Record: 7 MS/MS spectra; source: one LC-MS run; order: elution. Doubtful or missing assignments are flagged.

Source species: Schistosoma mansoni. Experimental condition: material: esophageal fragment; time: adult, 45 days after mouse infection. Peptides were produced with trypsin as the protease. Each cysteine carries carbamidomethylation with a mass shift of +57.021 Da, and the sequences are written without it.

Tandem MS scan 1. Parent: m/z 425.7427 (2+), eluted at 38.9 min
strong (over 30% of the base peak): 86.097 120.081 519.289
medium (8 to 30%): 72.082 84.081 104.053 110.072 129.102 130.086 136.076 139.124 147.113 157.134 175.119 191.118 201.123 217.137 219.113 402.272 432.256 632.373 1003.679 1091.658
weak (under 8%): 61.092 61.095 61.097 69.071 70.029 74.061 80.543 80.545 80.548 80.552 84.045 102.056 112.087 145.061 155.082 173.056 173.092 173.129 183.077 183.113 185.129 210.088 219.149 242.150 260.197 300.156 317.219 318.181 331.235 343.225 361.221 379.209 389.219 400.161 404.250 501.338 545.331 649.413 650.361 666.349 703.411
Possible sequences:
* FALSAVSR [secure]
Interpreted peaks: L/I immonium 86.097, F immonium 120.081, y5 519.289, y6 632.373, a2 191.118, V immonium 72.082, b2 219.113, y4 432.256, y1 175.119, internal AL-28 157.134, internal LS 201.123, y7 703.411, internal LS-28 173.129, y3 361.221, internal AL 185.129, R-17 immonium 112.087, internal LS-18 183.113

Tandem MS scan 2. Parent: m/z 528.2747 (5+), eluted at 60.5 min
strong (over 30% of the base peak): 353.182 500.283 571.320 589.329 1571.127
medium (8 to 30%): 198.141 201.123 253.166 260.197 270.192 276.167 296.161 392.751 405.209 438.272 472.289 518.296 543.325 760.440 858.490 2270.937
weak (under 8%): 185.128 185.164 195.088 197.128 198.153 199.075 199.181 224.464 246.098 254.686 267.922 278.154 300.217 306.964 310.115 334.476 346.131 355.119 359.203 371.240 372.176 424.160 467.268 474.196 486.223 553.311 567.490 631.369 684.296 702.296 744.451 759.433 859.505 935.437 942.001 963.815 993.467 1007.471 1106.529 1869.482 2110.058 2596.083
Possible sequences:
* LRTEAFGCHSIVVDGHNIEELLK [probable]
Interpreted peaks: b4 500.283, b5 571.320, y7 858.490, b2-17 253.166, a4 472.289, y2 260.197, b2 270.192, a5 543.325, y5 631.369, internal IEE 372.176, b8 935.437, internal GCH 355.119, y6 744.451, internal DGH 310.115, internal DGHN 424.160, b5-18 553.311, internal NIEE 486.223, b3 371.240

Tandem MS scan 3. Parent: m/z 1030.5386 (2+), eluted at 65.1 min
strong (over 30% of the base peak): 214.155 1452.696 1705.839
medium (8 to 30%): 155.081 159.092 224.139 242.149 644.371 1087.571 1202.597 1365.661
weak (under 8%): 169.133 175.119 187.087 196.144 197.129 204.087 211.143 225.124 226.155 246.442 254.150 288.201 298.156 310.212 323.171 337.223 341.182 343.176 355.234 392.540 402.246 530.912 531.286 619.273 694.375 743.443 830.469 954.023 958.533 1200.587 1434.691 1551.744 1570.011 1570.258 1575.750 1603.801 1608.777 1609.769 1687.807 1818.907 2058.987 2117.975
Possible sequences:
* QIIPGVSYDEQSVLENIR [secure]
Interpreted peaks: y15 1705.839, y12 1452.696, a2 214.155, b2 242.149, y9 1087.571, y10 1202.597, internal PG 155.081, y11 1365.661, b2-18 224.139, y5 644.371, y8 958.533, y7 830.469, b3-18 337.223, internal PGV 254.150, b3 355.234, internal PGVSYD 619.273, y15-18 1687.807, y3 402.246, y4 531.286, y1 175.119, y16 1818.907, y6 743.443, b2-17 225.124, y14 1608.777, y13 1551.744, internal PGVS 341.182, y12-18 1434.691, internal IP 211.143, y2 288.201

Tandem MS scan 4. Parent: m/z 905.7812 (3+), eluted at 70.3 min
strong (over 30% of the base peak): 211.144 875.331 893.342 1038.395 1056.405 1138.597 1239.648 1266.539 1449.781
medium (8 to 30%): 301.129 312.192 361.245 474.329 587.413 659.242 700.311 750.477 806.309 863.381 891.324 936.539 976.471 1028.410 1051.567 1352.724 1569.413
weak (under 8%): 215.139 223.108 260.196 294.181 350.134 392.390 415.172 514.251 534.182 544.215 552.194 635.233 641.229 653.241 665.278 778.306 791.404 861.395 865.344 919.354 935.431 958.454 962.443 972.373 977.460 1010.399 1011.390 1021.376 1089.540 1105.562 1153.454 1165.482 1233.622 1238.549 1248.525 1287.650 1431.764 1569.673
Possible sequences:
* YHNEDFSYPIPITSDGEYILTLK [secure]
Interpreted peaks: y13 1449.781, y11 1239.648, b8 1056.405, b7-18 875.331, internal PI 211.144, y10 1138.597, b7 893.342, b8-18 1038.395, b10 1266.539, y8 936.539, y9 1051.567, y4 474.329, internal PIT 312.192, a8 1028.410, b2 301.129, b6 806.309, y3 361.245, b5 659.242, y12 1352.724, y5 587.413, y6 750.477, b10-18 1248.525, internal PITSD 514.251, b9 1153.454, y13-18 1431.764, internal PIT-18 294.181, y2 260.196, internal IT 215.139, b4 544.215, internal DFS 350.134, a10 1238.549, b3 415.172, a7 865.344, b5-18 641.229

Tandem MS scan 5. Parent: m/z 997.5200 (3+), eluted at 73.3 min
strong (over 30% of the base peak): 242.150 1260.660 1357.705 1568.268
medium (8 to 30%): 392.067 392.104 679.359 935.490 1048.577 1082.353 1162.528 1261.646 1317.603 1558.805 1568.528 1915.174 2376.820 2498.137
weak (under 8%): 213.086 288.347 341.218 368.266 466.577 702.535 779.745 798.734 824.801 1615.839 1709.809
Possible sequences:
* LQVLDLEENHLESLPPDIGYLGELQR [uncertain]
Interpreted peaks: y12 1357.705, y11 1260.660, b2 242.150, y12^2+ 679.359, y8 935.490, y9 1048.577, b14-18 1615.839, internal PD 213.086, b3 341.218

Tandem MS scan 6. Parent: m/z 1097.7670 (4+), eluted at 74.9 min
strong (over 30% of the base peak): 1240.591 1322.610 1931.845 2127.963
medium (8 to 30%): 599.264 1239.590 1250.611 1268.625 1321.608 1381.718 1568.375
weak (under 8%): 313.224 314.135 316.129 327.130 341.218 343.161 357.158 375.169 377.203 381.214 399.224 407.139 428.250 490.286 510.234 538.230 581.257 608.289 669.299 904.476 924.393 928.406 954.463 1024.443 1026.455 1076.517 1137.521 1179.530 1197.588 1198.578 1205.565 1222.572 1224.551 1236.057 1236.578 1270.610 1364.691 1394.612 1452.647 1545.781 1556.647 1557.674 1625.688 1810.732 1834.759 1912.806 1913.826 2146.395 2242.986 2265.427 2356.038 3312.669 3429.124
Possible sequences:
* AVGISPWEGAQTALYCTLINDPVPGGYYSNCEREELTEK [probable]
Interpreted peaks: y16 1931.845, y18 2127.963, b13 1268.625, b14 1381.718, b13-18 1250.611, b4 341.218, a4 313.224, y11 1394.612, internal NDP 327.130, b5 428.250, y19 2242.986, internal IND 343.161, internal CTL 375.169, y16-18 1913.826, b14-17 1364.691, y3 377.203, y4 490.286, internal WE 316.129, internal CTL-18 357.158, internal LYCT 538.230, y12 1557.674, internal PWEGAQ 669.299, b12 1197.588, y7 904.476

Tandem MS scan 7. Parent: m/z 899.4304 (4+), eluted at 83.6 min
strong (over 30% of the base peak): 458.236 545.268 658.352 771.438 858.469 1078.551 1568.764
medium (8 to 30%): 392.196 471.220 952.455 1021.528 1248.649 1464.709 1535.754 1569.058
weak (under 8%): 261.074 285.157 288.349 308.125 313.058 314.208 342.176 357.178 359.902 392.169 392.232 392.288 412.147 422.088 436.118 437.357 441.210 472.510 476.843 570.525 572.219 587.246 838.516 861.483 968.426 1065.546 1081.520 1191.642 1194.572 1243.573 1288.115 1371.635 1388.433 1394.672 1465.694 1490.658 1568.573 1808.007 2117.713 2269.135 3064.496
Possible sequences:
* NLNELGMELLHEAAFGTSDSGCGLGYSLISPADR [probable]
Interpreted peaks: y5 545.268, y10 1078.551, y6 658.352, y8 858.469, y4 458.236, y7 771.438, y9 1021.528, b4 471.220, b14 1535.754, y12 1248.649, b13 1464.709, internal LNE 357.178, internal SLI 314.208, y14 1465.694, y11 1191.642, b3 342.176, y4-17 441.210, internal GYS 308.125